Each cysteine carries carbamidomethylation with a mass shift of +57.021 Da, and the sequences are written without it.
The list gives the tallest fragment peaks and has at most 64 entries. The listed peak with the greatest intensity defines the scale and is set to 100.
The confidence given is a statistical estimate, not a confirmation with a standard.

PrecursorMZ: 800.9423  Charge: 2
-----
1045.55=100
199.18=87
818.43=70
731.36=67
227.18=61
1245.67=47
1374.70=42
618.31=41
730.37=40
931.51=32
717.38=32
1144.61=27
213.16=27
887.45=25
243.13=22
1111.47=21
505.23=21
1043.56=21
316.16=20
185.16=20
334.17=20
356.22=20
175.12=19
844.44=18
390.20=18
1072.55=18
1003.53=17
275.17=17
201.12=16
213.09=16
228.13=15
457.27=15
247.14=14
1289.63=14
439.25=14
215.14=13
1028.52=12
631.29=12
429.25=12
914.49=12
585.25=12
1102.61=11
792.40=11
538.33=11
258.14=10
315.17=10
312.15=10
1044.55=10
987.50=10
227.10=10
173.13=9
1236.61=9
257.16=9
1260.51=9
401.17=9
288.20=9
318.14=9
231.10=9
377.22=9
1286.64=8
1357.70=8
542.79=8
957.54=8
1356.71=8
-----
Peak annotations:
  173.13 internal TV-CO
  185.16 internal VL-CO
  199.18 a(2)
  201.12 internal TV
  213.09 internal ET-H2O
  213.16 internal VL
  215.14 internal LT
  227.18 b(2)
  228.13 internal NL
  231.10 internal ET
  243.13 internal LE
  257.16 y(2)-H2O
  258.14 y(2)-NH3
  275.17 y(2)
  315.17 internal TVN
  356.22 b(3)
  390.20 y(3)
  439.25 b(4)-H2O
  457.27 b(4)
  505.23 y(4)
  538.33 b(5)-H2O
  618.31 y(5)
  717.38 y(6)
  818.43 y(7)
  914.49 y(8)-NH3
  931.51 y(8)
  1028.52 y(9)-NH3
  1045.55 y(9)
  1144.61 y(10)
  1245.67 y(11)
  1356.71 y(12)-H2O
  1357.70 y(12)-H2O M+1
  1374.70 y(12)
Proposed peptide: LLETVNLTVLDDQK (confidence 0.99)
Chemical formula: C70H121N17O25
Calculated mass: 1599.8720 Da
Precursor error: -1.2 ppm
Explained intensity: 64%
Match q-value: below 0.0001
Protein: IclR family transcriptional regulator (aq_1510, O67479)
Residues: 92-105
Protein's organism: Aquifex aeolicus
Precursor neutral mass: 1599.870 Da
Order not fixed by the main ion series: Q13-K14

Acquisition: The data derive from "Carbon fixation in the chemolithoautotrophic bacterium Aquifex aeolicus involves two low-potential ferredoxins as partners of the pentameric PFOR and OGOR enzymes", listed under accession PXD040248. Source species: Aquifex aeolicus. The sample: strain: VF5; material: cells; medium: SME mineral medium with thiosulfate under H2/CO2; time: late exponential phase; extract: total protein extract (5% SDS), S-Trap digestion. The protease used was trypsin. The measurements used Q Exactive as the mass spectrometer and HCD for fragmentation.